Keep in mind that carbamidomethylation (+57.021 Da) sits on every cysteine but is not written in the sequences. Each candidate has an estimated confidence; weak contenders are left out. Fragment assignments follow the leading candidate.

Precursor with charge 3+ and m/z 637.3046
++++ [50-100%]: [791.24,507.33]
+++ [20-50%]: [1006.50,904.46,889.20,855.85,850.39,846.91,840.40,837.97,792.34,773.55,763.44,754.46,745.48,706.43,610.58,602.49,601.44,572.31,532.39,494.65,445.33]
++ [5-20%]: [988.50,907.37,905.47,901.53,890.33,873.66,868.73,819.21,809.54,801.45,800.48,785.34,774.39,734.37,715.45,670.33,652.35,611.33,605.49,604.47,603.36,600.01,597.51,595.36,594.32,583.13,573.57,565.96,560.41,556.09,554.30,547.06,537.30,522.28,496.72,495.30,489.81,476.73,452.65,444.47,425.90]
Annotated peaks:
m/z 445.33: b9-H2O 2+
m/z 452.65: y9 2+
m/z 494.65: b10-H2O 2+
m/z 560.41: b11 2+
m/z 706.43: b7
m/z 734.37: y7
m/z 754.46: y15 2+
m/z 791.24: y8
m/z 792.34: y8 isotope
m/z 819.21: y16 2+
m/z 868.73: y17 2+
m/z 904.46: y9
m/z 905.47: y9 isotope
m/z 907.37: b9
m/z 1006.50: b10
Proposed peptide: SSVESSENSVLGNSADTVK
ID confidence: firm, 99%
Mods: none | Monoisotopic mass: 1908.8912 Da | Precursor mass error: +0.4 ppm | Bonds covered: 8 of 18 | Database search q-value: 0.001 | Protein: Centrosomal protein of 97 kDa (Cep97, Q9CZ62) | Location: 715-733 | Species: Mus musculus | Residues whose order the peaks leave open: S5-E7, N8-S9, N13-K19

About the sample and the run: Species in the dataset: Mus musculus and Rattus norvegicus. Recorded for this sample: material: brain membrane fraction; treatment: affinity purification with anti-NRX3; method: Orbitrap Elite, CID top10. The protease used was trypsin. Fragments were measured at unit resolution, so match them within 0.5 m/z.